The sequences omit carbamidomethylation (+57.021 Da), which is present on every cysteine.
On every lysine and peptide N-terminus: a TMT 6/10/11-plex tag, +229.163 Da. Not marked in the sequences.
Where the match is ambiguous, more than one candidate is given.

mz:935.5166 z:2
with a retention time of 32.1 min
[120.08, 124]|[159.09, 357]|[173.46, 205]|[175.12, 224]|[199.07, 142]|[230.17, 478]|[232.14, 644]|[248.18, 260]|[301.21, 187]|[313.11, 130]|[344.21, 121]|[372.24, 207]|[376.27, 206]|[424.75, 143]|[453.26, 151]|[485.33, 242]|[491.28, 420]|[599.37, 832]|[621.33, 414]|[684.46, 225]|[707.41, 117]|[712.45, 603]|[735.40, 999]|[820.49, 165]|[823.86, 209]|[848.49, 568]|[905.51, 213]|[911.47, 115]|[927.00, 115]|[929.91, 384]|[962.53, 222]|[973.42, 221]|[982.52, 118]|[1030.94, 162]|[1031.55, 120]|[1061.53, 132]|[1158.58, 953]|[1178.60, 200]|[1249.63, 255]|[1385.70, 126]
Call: AALNIPPEVDAVFER
Probability correct: 99%
Modifications: only the fixed ones | Chemical formula: C82[13C]4H137N20[15N]O25 | Calculated monoisotopic mass: 1869.0199 Da | Bonds covered: 8 of 14 | Species: Chaetomium thermophilum | Neutral mass: 1869.019 Da | Stretches of unproven order: P7-D10, A11-E14
Peaks accounted for:
- 175.12: y1
- 621.33: y5
- 1061.53: y9
- 1158.58: y10
- 1385.70: y12
- 301.21: b1
- 372.24: b2
- 485.33: b3
- 599.37: b4
- 712.45: b5
- 684.46: a5
- 927.00: precursor-NH3++
- 120.08: imm. F
- 230.17: cleaved tag

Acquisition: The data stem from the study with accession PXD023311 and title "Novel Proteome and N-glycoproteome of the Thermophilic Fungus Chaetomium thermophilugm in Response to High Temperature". Taxon: Thermochaetoides thermophila. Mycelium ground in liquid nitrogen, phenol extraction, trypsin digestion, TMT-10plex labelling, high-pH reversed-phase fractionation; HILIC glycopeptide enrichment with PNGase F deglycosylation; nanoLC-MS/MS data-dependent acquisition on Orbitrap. Conditions of this sample: strain: CGMCC 3.17990; material: mycelium; medium: CCM medium; time: 3 days growth; temperature: 30, 50 and 55 °C mixed in one TMT set; fraction: 16. Digestion enzyme: trypsin. These are HCD spectra acquired on Q Exactive Plus.